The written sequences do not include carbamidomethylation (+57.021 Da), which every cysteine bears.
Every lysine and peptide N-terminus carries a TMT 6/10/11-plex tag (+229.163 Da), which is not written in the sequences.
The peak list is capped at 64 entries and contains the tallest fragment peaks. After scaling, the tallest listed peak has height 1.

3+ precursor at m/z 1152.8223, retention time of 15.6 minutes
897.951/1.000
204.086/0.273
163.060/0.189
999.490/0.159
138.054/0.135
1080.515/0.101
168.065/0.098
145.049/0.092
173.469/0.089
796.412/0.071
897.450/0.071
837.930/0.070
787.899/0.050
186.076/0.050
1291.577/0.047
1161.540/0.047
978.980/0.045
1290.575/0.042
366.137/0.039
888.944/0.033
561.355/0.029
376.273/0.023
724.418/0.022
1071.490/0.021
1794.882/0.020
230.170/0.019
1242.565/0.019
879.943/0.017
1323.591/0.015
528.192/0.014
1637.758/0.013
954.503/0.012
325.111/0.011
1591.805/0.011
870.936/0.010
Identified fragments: ox HexNAc fragment 138.05, ox HexNAc-2H2O 168.07, ox HexNAc-H2O 186.08, ox HexNAc 204.09, cleaved tag 230.17, ox HexHexNAc 366.14, y1+ 376.27, ox Hex2HexNAc 528.19, y3+ 561.36, y4+ 724.42, Y0++ 796.41, Y1++ 897.95, y6+ 954.50, Y2++ 999.49, Y3++ 1080.52, Y4++ 1161.54, Y5++ 1242.57, Y0+ 1591.81, Y1+ 1794.88
Peptide: YN[Glycan:HexNAc2Hex9]MTEYGQK [probable, 90%]
Modifications: an N-glycan of composition HexNAc2Hex9 on N2
Explained intensity: 72%
Bond coverage: 4 of 8
Protein: Carbohydrate esterase family 16 protein (CTHT_0038570, G0S8M1)

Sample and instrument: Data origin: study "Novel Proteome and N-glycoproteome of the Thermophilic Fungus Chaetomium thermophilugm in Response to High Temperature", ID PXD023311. Sample source (organism): Thermochaetoides thermophila. Sample conditions: strain: CGMCC 3.17990; material: mycelium; medium: CCM medium; time: 3 days growth; temperature: 30, 50 and 55 °C mixed in one TMT set; fraction: 2. Proteolysis: trypsin. The fragmentation method was HCD, and the measurements were made on Q Exactive Plus.